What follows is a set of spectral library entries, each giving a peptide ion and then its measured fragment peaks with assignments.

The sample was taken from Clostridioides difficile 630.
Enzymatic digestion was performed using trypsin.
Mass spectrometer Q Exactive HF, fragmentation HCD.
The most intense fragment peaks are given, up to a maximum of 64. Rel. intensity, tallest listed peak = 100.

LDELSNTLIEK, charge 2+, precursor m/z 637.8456
102.055/16 "E immonium"
129.103/17 "y1-H2O"
130.086/13 "y1-NH3"
136.076/13
147.113/19 "y1"
157.133/13
175.120/14
183.113/35
185.128/4
197.128/13 "int. TL-H2O"
199.181/3
201.123/62 "a2"
207.114/8
210.495/12
215.139/16 "int. TL"
216.098/3 "int. NT"
217.082/10 "int. DE-CO"
229.119/100 "b2"
240.134/8
243.134/12 "int. EL"
245.077/31 "int. DE"
258.144/24 "y2-H2O"
276.155/29 "y2"
285.119/9 "int. SNT-H2O"
303.129/13 "int. SNT"
305.983/3
312.155/11
321.156/4
330.166/9 "a3"
340.151/10 "b3-H2O"
358.160/58 "b3"
389.239/34 "y3"
398.203/21
416.216/22 "int. LSNT"
425.239/9
427.184/3
445.196/3 "int. DELS"
451.269/8
471.242/4 "b4"
502.320/14 "y4"
509.240/5
511.287/8
527.248/8
529.299/11
546.299/8
603.373/13 "y5"
620.308/3
640.330/8
641.319/4
658.339/4
717.412/24 "y6"
756.347/3 "b7-NH3"
774.474/4
787.417/8 "y7-NH3"
804.447/93 "y7"
868.450/3 "b8-H2O"
917.349/3
917.535/41 "y8"
1028.566/8 "y9-H2O"
1029.553/4 "y9-NH3"
1046.575/33 "y9"
1144.596/3
1161.603/31 "y10"
1162.592/17
Assignment confidence: 99%

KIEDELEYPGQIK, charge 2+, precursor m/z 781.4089
101.071/4 "Q immonium"
110.071/3
120.081/3
129.102/100 "y1-H2O"
130.087/11 "y1-NH3"
136.076/19 "Y immonium"
147.113/19 "y1"
171.112/2
172.108/4
197.166/15
213.123/3
214.191/2 "a2"
215.139/2 "int. IE-CO"
224.176/3 "b2-H2O"
232.140/3
242.186/10 "b2"
243.136/3 "int. IE"
260.196/14 "y2"
281.113/12
283.140/26 "int. PGQ"
305.979/6
347.162/2
353.219/4 "b3-H2O"
358.164/7 "int. IED"
366.129/13
371.229/10 "b3"
374.119/3 "int. EDE"
396.223/11 "int. PGQI"
445.281/3 "y4"
468.243/3 "b4-H2O"
469.195/3
486.257/11 "b4"
487.204/4 "int. IEDE"
525.308/2 "y5-NH3"
542.331/71 "y5"
616.243/2
627.318/2
687.386/2
700.384/3 "a6"
705.392/30 "y6"
718.341/4
728.383/3 "b6"
817.396/3
834.435/15 "y7"
839.420/2 "b7-H2O"
857.419/11 "b7"
947.525/14 "y8"
968.499/2
978.005/2
992.500/3 "a8"
1020.491/24 "b8"
1076.562/12 "y9"
1083.528/7
1173.618/3
1174.568/7 "b10"
1191.580/22 "y10"
1253.631/3
1302.630/19 "b11"
1303.609/7 "y11-NH3"
1320.630/34 "y11"
1415.708/3 "b12"
1416.681/2 "y12-NH3"
1433.716/12 "y12"
1434.741/2
Assignment confidence: 99%

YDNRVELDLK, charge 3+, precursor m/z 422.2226
119.050/14
120.081/14
129.092/2
129.103/35 "y1-H2O"
130.086/22 "y1-NH3"
136.076/100 "Y immonium"
141.103/3
143.118/18
147.044/9
147.113/29 "y1"
169.098/2
169.134/2
171.113/15
173.129/15
175.120/7
183.112/2
197.128/2
199.107/2
201.123/6
207.113/2
211.107/2
226.155/2
229.119/2
233.092/6
242.187/4 "y2-H2O"
251.103/4 "a2"
254.124/2
254.151/6
255.146/8
260.197/33 "y2"
272.170/7
279.098/2 "b2"
305.981/2
316.692/2
319.173/5
325.224/2
327.701/2
363.217/8
372.226/7
386.179/4 "int. DNR"
420.220/8
432.255/4
472.288/37
488.312/2 "y4"
491.256/11
493.782/7 "y8²⁺"
499.265/5 "int. NRVE"
545.340/5
551.300/11 "y9²⁺"
561.300/5
571.358/12
614.286/4
646.388/9
660.373/6
672.403/27
682.389/2
698.368/2
725.432/4
727.374/27
743.443/16
777.352/4 "b6"
840.461/2
842.400/42
955.484/2
Assignment confidence: 99%

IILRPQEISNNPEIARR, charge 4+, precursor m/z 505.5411
112.087/3 "R-NH3 immonium"
120.081/22
129.103/17
130.087/6
136.076/9
147.113/9
149.045/6
159.113/3
173.129/5
175.119/16 "y1"
185.166/10
187.108/2
199.181/39 "a2"
226.119/5 "int. PQ"
226.155/8
227.176/10 "b2"
230.078/8
233.165/3
244.166/64
253.166/15
258.174/7 "y4²⁺"
262.119/5
270.193/6 "int. LR"
299.062/7
301.060/8
305.976/7
341.184/2
345.105/8
358.211/2
362.709/3 "y6-NH3²⁺"
371.221/12 "y6²⁺"
400.983/9
417.034/5
418.995/16
428.246/3 "y7²⁺"
471.225/3
500.250/2
515.343/2 "y4"
528.782/6 "y9²⁺"
547.323/3
560.635/6 "y14³⁺"
585.327/8 "y10²⁺"
590.319/2
592.658/12
598.331/100 "y15³⁺"
624.350/7
626.760/3
627.261/4
630.350/5
630.693/4
636.026/47 "y16³⁺"
649.843/6 "y11²⁺"
662.355/3
724.411/8 "y6-NH3"
737.430/5
741.440/6 "y6"
762.401/32 "y13²⁺"
809.424/5
809.939/4
850.519/4 "b7"
938.501/5
955.503/3
956.486/10
1052.553/8
Assignment confidence: 99%